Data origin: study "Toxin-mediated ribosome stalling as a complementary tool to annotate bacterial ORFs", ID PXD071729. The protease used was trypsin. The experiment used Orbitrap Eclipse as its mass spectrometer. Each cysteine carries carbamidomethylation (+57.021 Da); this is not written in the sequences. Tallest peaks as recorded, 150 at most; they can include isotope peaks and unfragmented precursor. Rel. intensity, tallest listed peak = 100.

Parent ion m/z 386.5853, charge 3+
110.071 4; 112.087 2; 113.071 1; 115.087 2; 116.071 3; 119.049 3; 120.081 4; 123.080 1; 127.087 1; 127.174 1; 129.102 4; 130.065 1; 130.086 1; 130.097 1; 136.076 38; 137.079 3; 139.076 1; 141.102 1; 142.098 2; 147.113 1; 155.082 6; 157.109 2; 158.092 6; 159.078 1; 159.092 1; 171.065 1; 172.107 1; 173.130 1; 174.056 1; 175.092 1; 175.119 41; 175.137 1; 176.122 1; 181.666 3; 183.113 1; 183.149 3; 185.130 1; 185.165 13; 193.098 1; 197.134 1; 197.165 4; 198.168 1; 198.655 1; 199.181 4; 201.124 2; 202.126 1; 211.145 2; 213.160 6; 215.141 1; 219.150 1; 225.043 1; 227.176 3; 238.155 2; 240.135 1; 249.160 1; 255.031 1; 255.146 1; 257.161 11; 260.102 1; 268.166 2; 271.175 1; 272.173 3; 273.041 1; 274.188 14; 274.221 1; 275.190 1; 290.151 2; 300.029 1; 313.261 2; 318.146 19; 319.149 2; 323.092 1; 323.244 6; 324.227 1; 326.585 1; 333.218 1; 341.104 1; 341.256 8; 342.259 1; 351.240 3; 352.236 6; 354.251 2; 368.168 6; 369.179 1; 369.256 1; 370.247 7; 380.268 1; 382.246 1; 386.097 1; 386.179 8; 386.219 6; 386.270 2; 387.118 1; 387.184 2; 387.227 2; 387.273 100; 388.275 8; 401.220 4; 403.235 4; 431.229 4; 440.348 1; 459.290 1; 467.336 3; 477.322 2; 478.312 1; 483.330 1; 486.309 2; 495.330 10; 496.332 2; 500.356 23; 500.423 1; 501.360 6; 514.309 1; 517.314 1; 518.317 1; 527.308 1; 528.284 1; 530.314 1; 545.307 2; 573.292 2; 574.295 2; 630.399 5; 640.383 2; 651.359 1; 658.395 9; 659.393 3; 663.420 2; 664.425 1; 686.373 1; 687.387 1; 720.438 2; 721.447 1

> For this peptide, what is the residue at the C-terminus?
Residue: arginine (R).

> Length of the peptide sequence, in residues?
The peptide has 10 residues.

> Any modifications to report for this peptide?
No reportable modification.

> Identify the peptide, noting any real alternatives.
KVLPGYILVR
Estimated probability: 0.99

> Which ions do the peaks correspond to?
112.087 (immonium R-17) | 127.087 (int PG-28) | 136.076 (immonium Y) | 137.079 (immonium Y M+1) | 155.082 (int PG) | 157.109 (y1-18) | 158.092 (y1-17) | 175.119 (y1) | 176.122 (y1 M+1) | 185.165 (int VL-28) | 199.181 (int IL-28) | 211.145 (b2-17) | 213.160 (int VL) | 227.176 (int IL) | 257.161 (y2-17) | 268.166 (int LPG) | 274.188 (y2) | 275.190 (y2 M+1) | 313.261 (a3) | 318.146 (int PGY) | 319.149 (int PGY M+1) | 323.244 (b3-18) | 324.227 (b3-17) | 341.256 (b3) | 342.259 (b3 M+1) | 370.247 (y3-17) | 431.229 (int LPGY) | 467.336 (a5) | 477.322 (b5-18) | 483.330 (y4-17) | 495.330 (b5) | 496.332 (b5 M+1) | 500.356 (y4) | 501.360 (y4 M+1) | 630.399 (a6) | 640.383 (b6-18) | 658.395 (b6) | 659.393 (b6 M+1) | 663.420 (y5) | 664.425 (y5 M+1) | 720.438 (y6) | 721.447 (y6 M+1)

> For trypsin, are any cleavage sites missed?
It contains 1, located after K1.

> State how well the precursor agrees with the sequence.
Calculation gives m/z 386.5850, hence an error of +0.7 ppm.

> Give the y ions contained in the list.
y1, y2, y4, y5 and y6.

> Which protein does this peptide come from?
Transcription termination/antitermination protein NusG (nusG, P9WIU9), residues 103 to 112.